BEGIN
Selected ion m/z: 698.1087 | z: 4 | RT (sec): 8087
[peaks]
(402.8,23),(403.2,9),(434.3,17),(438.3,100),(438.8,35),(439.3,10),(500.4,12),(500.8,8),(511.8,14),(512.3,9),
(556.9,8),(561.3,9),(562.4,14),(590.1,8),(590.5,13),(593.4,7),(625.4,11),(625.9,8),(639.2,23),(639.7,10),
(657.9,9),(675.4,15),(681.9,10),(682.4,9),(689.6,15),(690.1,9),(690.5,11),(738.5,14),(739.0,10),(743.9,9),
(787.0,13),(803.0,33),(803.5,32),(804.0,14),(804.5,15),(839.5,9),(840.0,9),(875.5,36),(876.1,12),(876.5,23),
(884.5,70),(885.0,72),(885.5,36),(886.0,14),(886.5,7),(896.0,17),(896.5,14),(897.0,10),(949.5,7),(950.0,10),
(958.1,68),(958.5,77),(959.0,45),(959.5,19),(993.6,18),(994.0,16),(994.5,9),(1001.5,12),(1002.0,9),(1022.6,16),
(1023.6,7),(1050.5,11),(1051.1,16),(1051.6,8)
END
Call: (+304.21)-EQQNAFYEILHLPNLNEEQR
Estimated probability: 99%
Elemental formula: C116[13C]7H189N34[15N]O39
Calculated mass: 2788.4087 Da
Mass error: -1.1 ppm
Explained intensity: 40%
Cleavages seen: 15 of 19
From protein: Immunoglobulin G-binding protein A (spa, P38507)
Species: Staphylococcus aureus
Labelled peaks:
b5++ 438.3
y14++ 884.5
y15++ 958.1
b5 875.5
y13++ 803.0
y16++ 993.6
b1 434.3
b12++ 896.0
b6 1022.6
y5 675.4
b2 562.4
y12++ 738.5
b14++ 1001.5
y17++ 1050.5
y10++ 625.4
y11++ 681.9
b11++ 839.5
y4 561.3
y9++ 556.9
b7++ 593.4
b6 M+1 1023.6

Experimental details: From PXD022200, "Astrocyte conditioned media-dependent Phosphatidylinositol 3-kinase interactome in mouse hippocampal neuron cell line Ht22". The origin of the sample is Mus musculus. Sample details: strain: Ht22; material: cells; extract: PI3K p85 immunoprecipitate; mixed channels: astrocyte conditioned media x3, cell-free media x3, blocking-peptide negative control. Proteins were proteolysed with trypsin. Fragmentation by CID; spectra measured on Orbitrap Fusion. MS2 resolution: low (0.5 m/z tolerance).